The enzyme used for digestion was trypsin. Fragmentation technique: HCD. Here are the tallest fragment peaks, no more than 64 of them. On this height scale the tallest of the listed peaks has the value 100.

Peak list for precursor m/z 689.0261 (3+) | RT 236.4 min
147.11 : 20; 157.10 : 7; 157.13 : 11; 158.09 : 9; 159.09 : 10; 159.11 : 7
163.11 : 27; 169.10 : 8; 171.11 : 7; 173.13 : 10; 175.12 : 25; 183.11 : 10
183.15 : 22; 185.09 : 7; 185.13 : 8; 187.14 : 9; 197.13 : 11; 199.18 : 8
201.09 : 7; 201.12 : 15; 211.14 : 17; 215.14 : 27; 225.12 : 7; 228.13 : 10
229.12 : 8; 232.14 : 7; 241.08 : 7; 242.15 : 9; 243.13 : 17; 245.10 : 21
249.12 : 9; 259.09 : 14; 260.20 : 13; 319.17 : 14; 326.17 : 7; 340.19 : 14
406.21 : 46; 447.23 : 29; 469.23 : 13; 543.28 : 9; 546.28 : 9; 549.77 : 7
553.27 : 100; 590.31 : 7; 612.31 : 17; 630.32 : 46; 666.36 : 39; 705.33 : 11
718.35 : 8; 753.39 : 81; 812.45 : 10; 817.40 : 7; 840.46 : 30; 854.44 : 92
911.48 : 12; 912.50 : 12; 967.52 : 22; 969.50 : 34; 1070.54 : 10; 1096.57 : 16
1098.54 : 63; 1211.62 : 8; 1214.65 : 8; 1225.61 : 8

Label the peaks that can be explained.
  553.27 y5
  854.44 y8
  753.39 y7
  1098.54 b10
  630.32 b6
  406.21 y4
  666.36 y6
  969.50 b9
  840.46 b8
  215.14 int LT
  175.12 y1
  967.52 y9
  183.15 int PL-CO
  612.31 b6-H2O
  243.13 int LE
  211.14 int PL
  1096.57 y10
  201.12 int SL
  340.19 int PLE
  319.17 y3
  259.09 int EE
  469.23 int PLEE
  197.13 int LT-H2O
  1070.54 a10
  183.11 int SL-H2O
  173.13 int SL-CO
  158.09 y1-NH3
  543.28 b5
  187.14 int LT-CO
  1225.61 y11
  1211.62 b11
  185.09 int SP
  549.77 b10(2+)
  241.08 int EE-H2O
  225.12 int LE-H2O
  232.14 y2
  157.10 int SP-CO

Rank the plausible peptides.
SRTPTSPLEELTSLFSSGR 99%

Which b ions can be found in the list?
b5, b6, b8, b9, b10 and b11.

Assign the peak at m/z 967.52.
m/z 967.52, ion y9, the last 9 residues (LTSLFSSGR), charge 1+.

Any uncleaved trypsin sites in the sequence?
No cut occurred after R2, so the count is 1.

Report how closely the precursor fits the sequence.
m/z calculated: 689.0235. Resulting error: +3.7 ppm.